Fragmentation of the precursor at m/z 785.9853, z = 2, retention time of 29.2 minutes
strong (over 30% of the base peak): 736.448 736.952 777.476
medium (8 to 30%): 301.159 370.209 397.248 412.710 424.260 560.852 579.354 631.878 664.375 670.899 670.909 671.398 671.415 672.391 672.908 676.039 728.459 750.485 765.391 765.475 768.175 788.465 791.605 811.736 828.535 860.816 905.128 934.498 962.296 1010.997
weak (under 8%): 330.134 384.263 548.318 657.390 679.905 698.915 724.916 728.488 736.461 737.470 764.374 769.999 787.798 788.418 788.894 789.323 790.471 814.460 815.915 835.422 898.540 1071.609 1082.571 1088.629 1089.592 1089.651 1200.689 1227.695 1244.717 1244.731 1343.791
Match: VKVGVNGFGRIGRLV [strong]
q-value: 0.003
Order not shown by the fragments: N6-R13, L14-V15
Matched peaks:
777.476  p-NH3^2
736.448  y(14)^2
370.209  internal VGVN
670.899  b(13)^2
672.391  y(13)^2
579.354  b(6)-H2O
384.263  b(4)
1088.629  y(10)
1343.791  y(13)
1071.609  y(10)-NH3
1227.695  y(12)-NH3
1244.717  y(12)

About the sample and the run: The sample was prepared from Mus musculus. The sample: material: liver; extract: endogenous peptide extract. The workflow contained no protease digestion step. Instrument | timsTOF HT.